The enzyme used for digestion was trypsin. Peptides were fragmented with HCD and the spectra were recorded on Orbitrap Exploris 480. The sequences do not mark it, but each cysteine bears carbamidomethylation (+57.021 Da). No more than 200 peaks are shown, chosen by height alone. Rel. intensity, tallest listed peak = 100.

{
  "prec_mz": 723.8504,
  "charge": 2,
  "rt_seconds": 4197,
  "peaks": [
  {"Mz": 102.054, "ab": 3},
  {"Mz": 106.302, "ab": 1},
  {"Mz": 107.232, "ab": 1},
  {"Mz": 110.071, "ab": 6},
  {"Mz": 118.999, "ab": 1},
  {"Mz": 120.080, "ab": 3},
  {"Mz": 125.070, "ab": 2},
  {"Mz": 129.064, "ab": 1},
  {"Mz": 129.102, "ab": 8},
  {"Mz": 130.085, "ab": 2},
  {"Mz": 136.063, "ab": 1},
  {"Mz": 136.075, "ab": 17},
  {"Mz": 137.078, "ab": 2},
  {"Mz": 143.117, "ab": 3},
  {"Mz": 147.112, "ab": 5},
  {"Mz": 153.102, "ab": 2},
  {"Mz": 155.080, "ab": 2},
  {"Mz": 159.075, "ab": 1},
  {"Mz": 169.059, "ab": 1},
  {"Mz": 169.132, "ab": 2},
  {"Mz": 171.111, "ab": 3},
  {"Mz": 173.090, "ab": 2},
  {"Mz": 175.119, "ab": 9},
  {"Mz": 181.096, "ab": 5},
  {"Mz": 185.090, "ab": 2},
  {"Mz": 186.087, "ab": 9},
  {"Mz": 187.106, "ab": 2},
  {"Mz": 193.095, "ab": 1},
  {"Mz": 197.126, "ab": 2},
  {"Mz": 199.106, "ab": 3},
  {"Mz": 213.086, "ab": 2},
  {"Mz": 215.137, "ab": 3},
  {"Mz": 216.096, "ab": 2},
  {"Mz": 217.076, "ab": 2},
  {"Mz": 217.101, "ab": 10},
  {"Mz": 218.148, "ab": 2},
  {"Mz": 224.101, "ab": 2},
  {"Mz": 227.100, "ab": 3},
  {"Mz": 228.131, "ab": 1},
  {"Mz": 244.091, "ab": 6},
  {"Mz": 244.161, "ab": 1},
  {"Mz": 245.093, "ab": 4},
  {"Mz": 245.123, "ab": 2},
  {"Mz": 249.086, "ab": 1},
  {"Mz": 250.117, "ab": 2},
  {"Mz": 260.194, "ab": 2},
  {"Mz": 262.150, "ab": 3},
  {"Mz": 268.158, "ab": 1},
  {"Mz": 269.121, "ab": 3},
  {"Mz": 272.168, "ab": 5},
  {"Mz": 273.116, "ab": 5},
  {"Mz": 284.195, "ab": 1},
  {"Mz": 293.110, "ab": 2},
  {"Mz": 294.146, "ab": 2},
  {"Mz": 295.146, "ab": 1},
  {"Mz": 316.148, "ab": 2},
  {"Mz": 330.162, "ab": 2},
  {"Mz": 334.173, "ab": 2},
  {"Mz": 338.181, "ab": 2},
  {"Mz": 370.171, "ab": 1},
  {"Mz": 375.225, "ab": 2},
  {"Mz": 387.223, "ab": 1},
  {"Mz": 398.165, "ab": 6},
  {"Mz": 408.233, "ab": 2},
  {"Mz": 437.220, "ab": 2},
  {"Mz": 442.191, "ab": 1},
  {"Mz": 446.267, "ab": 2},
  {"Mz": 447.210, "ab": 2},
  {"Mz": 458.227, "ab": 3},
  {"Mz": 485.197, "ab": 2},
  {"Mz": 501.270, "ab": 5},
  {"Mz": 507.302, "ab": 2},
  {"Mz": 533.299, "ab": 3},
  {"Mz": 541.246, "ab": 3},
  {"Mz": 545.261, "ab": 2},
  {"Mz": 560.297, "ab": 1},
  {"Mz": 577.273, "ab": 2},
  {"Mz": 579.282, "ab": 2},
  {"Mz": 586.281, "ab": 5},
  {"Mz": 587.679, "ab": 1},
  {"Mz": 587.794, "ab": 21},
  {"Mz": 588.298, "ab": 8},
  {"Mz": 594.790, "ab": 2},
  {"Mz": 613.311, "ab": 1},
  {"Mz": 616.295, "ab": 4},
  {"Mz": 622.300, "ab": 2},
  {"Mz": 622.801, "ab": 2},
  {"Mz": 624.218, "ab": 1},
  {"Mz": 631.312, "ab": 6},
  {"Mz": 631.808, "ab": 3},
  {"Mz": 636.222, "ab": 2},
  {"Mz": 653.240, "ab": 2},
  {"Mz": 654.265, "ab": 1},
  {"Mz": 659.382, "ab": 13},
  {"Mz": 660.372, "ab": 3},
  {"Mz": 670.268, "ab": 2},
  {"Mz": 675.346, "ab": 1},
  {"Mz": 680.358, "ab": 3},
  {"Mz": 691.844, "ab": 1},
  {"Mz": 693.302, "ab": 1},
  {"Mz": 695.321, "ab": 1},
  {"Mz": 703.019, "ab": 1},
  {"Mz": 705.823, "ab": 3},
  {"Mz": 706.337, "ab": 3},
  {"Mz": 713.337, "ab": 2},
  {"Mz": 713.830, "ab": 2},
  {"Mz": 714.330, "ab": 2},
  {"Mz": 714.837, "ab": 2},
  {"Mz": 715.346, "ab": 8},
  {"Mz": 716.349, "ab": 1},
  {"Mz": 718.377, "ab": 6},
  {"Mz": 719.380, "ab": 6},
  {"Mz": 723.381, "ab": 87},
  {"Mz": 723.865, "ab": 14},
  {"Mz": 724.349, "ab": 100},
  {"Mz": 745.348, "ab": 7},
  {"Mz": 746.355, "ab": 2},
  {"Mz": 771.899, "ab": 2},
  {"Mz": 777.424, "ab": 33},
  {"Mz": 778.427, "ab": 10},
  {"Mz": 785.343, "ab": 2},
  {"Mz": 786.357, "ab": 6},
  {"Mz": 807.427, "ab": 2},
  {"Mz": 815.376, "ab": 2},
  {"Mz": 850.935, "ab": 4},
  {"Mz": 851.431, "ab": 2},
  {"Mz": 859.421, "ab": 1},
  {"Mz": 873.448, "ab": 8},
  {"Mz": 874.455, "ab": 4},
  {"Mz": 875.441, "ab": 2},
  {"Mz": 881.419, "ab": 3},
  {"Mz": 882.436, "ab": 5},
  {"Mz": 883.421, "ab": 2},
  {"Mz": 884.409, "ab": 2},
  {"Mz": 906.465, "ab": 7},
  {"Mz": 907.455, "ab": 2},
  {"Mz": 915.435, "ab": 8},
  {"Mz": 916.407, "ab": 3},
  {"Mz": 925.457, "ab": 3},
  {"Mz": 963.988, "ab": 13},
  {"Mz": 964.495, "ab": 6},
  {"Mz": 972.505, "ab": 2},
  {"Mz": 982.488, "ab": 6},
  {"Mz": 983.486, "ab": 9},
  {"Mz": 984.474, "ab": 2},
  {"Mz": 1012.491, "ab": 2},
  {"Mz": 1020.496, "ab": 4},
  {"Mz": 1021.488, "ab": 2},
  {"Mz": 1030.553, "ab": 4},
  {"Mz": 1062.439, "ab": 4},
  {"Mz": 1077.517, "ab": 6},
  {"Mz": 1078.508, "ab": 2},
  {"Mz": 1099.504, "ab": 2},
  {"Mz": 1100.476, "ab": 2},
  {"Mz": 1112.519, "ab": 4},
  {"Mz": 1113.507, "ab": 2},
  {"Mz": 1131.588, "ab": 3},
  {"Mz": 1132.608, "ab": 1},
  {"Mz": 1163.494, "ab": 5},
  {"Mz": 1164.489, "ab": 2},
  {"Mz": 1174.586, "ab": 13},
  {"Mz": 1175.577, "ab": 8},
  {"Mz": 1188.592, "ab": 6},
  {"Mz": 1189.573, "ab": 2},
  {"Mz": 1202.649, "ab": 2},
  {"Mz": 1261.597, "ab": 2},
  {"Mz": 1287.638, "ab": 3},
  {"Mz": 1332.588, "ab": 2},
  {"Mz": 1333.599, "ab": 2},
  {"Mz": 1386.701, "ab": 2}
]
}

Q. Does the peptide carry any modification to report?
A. The answer is no.

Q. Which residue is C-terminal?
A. R, that is, arginine.

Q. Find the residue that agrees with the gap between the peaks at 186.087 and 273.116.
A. Gap 87.029: serine (S), residue mass 87.032.

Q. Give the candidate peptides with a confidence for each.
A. ANSPGNEPFSALSR
How sure: 99%

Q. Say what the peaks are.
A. 102.054 [E immonium], 120.080 [F immonium], 169.059 [b2-NH3], 175.119 [y1], 186.087 [b2], 245.123 [a3], 262.150 [y2], 269.121 [internal PGN], 273.116 [b3], 370.171 [b4], 398.165 [internal PGNE], 446.267 [y4], 533.299 [y5], 541.246 [b6], 579.282 [y11-NH3++], 587.794 [y11++], 588.298 [y11++ M+1], 622.300 [y12-H2O++], 622.801 [y12-NH3++], 631.312 [y12++], 631.808 [y12++ M+1], 653.240 [b7-NH3], 670.268 [b7], 680.358 [y6], 714.837 [precursor-H2O++], 715.346 [precursor-NH3++], 777.424 [y7], 778.427 [y7 M+1], 906.465 [y8], 1020.496 [y9], 1077.517 [y10], 1174.586 [y11], 1261.597 [y12]
Probable second peptide in the scan: M[+15.9949]PPESAGVVVSEVKEDSPAAR (3+, m/z 724.36): 245.093 [b2], 745.348 [y7], 785.343 [b8], 884.409 [b9], 972.505 [y9], 983.486 [b10]